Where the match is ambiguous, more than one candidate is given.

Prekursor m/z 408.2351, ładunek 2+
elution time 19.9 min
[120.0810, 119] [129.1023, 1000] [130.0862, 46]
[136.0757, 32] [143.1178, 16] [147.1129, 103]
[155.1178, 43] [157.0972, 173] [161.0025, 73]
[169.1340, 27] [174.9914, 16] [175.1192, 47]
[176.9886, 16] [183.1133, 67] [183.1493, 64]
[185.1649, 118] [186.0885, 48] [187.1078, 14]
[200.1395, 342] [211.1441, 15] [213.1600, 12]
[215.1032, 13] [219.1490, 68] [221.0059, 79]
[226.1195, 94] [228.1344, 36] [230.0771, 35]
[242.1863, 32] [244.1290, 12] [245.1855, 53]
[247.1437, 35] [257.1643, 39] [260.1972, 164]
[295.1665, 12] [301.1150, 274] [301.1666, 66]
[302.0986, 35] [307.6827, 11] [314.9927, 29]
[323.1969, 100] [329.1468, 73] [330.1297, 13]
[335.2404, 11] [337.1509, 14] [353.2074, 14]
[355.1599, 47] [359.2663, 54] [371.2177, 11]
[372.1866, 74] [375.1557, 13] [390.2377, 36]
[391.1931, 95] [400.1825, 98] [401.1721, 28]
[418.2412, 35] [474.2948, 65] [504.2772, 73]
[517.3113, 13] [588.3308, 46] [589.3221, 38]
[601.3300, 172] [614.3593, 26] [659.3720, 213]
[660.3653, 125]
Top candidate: GVANDVLK
ID confidence: confident
Theoretical neutral mass: 814.4549 Da | Explained intensity: 60% | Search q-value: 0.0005 | Observed mass: 814.456 Da | Termini: one end was not made by the enzyme | Stretches of unproven order: G1-V2
Annotation: 129.1023: a2, 130.0862: y1-NH3, 147.1129: y1, 157.0972: b2, 185.1649: int(VL-CO), 186.0885: int(AN), 187.1078: int(DV-CO), 200.1395: a3, 213.1600: int(VL), 215.1032: int(DV), 228.1344: b3, 230.0771: int(ND), 242.1863: y2-H2O, 260.1972: y2, 301.1150: int(AND), 329.1468: int(NDV), 359.2663: y3, 400.1825: int(VAND), 474.2948: y4, 588.3308: y5, 659.3720: y6

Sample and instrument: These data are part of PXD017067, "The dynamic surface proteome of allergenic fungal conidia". Recorded for this sample: material: resting conidia. Proteolytic enzyme: trypsin. MS used: Q Exactive.